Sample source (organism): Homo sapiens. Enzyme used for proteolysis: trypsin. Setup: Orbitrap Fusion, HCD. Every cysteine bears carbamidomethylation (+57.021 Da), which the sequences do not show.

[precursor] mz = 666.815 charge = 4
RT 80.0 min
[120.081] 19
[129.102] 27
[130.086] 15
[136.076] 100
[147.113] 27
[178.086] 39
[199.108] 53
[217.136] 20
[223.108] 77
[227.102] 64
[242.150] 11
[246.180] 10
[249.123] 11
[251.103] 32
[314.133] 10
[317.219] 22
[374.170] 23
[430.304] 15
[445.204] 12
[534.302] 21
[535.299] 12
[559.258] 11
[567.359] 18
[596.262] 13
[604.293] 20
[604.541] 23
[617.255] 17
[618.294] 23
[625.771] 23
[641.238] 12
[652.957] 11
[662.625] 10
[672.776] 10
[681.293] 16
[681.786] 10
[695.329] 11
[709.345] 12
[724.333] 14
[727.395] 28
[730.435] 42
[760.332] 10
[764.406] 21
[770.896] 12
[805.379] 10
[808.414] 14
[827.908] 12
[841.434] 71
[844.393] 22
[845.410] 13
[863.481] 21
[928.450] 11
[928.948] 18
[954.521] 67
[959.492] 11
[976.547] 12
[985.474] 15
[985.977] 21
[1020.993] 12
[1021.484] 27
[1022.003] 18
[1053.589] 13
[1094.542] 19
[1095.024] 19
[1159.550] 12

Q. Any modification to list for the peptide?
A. No, there is none to report.

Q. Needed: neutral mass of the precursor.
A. 2663.231 Da, obtained as 4 × (m/z − 1.00728).

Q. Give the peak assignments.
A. 120.08 -> imm(F) | 129.10 -> y1-H2O+ | 130.09 -> y1-NH3+ | 136.08 -> imm(Y) | 147.11 -> y1+ | 199.11 -> int(PE-CO) | 223.11 -> a2+ | 227.10 -> int(PE) | 246.18 -> y2+ | 251.10 -> b2+ | 314.13 -> int(SPE) | 317.22 -> y3+ | 374.17 -> int(PEF) | 430.30 -> y4+ | 445.20 -> int(SNDK) | 567.36 -> y5+ | 604.29 -> y21++++ | 604.54 -> y21++++ 13C | 727.40 -> y6+ | 805.38 -> y21+++ | 827.91 -> y14++ | 841.43 -> y7+ | 928.45 -> y16++ | 928.95 -> y16++ 13C | 954.52 -> y8+ | 985.47 -> y17++ | 985.98 -> y17++ 13C | 1020.99 -> y18++ | 1053.59 -> y9+ | 1094.54 -> y19++

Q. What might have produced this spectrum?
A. YSPEFANSNDKDDQVLNCHLAVK
Reliability: secure
Close rivals: nothing close